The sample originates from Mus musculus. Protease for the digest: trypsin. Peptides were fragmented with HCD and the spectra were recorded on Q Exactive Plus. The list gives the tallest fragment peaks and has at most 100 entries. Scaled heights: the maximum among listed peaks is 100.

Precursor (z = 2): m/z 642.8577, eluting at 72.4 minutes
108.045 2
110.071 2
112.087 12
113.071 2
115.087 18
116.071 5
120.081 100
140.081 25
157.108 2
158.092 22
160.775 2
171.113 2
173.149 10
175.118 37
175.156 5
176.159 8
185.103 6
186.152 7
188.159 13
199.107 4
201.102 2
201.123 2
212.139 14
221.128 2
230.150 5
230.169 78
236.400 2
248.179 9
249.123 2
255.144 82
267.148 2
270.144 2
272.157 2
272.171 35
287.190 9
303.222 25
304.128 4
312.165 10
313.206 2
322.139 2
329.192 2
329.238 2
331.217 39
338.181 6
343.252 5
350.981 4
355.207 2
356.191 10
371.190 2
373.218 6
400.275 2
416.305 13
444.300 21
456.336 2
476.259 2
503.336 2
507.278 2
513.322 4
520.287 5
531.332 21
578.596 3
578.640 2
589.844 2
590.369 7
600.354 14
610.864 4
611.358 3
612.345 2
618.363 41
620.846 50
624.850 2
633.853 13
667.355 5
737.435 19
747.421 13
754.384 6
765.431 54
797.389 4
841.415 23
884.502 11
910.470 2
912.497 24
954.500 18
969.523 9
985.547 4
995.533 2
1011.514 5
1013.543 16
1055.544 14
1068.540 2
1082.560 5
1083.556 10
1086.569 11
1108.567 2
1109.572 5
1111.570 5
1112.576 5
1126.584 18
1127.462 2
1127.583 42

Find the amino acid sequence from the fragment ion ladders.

The neutral mass is 1283.701 Da for the 2+ precursor at m/z 642.8577.

y series (read from the C-terminus; start 19.018, water plus a proton):
y1 175.118: +156.100 = R
y2 272.171: +97.053 = P
y3 373.218: +101.047 = T
y4 520.287: +147.069 = F
y5 667.355: +147.068 = F
y6 754.384: +87.029 = S
y7 841.415: +87.031 = S
y8 954.500: +113.085 = L/I
The whole peptide (MH+) lies 330.21 above the last y ion, matching T with the terminal +229.16

b series, read from the N-terminus, beginning at a proton (1.007):
b1 331.217: +330.210 = T with the terminal +229.16
b2 444.300: +113.083 = L/I
b3 531.332: +87.032 = S
b4 618.363: +87.031 = S
b5 765.431: +147.068 = F
b6 912.497: +147.066 = F
b7 1013.543: +101.046 = T
Spacing between the final b ion and MH+ minus water: 253.15 = perhaps P + R (order unknown)

The matched peptide reads [TMT6plex]-TLSSFFTPR and has a calculated mass of 1283.708 Da. The mass differences alone cannot distinguish L from I.

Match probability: 99%
Explained peaks:
m/z 175.118: y1
m/z 272.171: y2
m/z 373.218: y3
m/z 520.287: y4
m/z 667.355: y5
m/z 754.384: y6
m/z 841.415: y7
m/z 954.500: y8
m/z 331.217: b1
m/z 444.300: b2
m/z 531.332: b3
m/z 618.363: b4
m/z 765.431: b5
m/z 912.497: b6
m/z 1013.543: b7
m/z 157.108: y1-H2O
m/z 158.092: y1-NH3
m/z 255.144: y2-NH3
m/z 355.207: y3-H2O
m/z 356.191: y3-NH3
m/z 513.322: b3-H2O
m/z 600.354: b4-H2O
m/z 747.421: b5-H2O
m/z 995.533: b7-H2O
m/z 303.222: a1
m/z 416.305: a2
m/z 503.336: a3
m/z 590.369: a4
m/z 737.435: a5
m/z 884.502: a6
m/z 985.547: a7
m/z 633.853: precursor-H2O 2+
m/z 171.113: int. TP-CO
m/z 199.107: int. TP
m/z 201.123: int. LS
m/z 221.128: int. FT-CO
m/z 249.123: int. FT
m/z 304.128: int. SSF-H2O
m/z 322.139: int. SSF
m/z 112.087: imm(R-NH3)
m/z 120.081: imm(F)
m/z 230.169: intact tag